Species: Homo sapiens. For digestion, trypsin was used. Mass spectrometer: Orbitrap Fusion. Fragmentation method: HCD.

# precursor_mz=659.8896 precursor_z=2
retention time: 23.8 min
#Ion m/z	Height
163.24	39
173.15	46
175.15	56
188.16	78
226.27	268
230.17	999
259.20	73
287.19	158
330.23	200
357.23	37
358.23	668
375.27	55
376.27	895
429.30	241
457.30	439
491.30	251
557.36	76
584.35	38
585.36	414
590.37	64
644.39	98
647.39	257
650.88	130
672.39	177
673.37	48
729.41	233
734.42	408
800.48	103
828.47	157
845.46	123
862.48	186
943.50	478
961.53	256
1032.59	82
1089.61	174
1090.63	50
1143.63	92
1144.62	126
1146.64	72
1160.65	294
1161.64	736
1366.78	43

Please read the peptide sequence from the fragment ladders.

For precursor m/z 659.8896 and charge 2+: neutral mass 1317.765 Da.

y-ion series, C-terminus onward, starting at 19.018 (water plus a proton):
y1 376.27: +357.25 = K(+229.16)
y2 491.30: +115.03 = D
y3 590.37: +99.07 = V
y4 647.39: +57.02 = G
y5 734.42: +87.03 = S
y6 862.48: +128.06 = Q
y8 1032.59: +170.11 = tentatively A + V, or G + L/I, order unknown
Last y ion to MH+: 286.18 = G with the terminal +229.16

Take a proton (1.007) as the start and read the b series from the N-terminus:
b1 287.19: +286.18 = G with the terminal +229.16
b2 358.23: +71.04 = A
b3 457.30: +99.07 = V
b4 585.36: +128.06 = Q
b5 672.39: +87.03 = S
b6 729.41: +57.02 = G
b7 828.47: +99.06 = V
b8 943.50: +115.03 = D
Spacing between the final b ion and MH+ minus water: 357.26 = K(+229.16)

Matched to [TMT6plex]-GAVQSGVDK[TMT6plex], 1317.766 Da calc.

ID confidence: almost certain
Fragment ions:
376.27	y1 +K[TMT6plex]
491.30	y2 +D
590.37	y3 +V
647.39	y4 +G
734.42	y5 +S
862.48	y6 +Q
1032.59	y8 +AV
287.19	b1 +[TMT6plex]-G
358.23	b2 +A
457.30	b3 +V
585.36	b4 +Q
672.39	b5 +S
729.41	b6 +G
828.47	b7 +V
943.50	b8 +D
845.46	y6-17
259.20	a1
330.23	a2
429.30	a3
557.36	a4
644.39	a5
800.48	a7
650.88	p-18^2
230.17	whole tag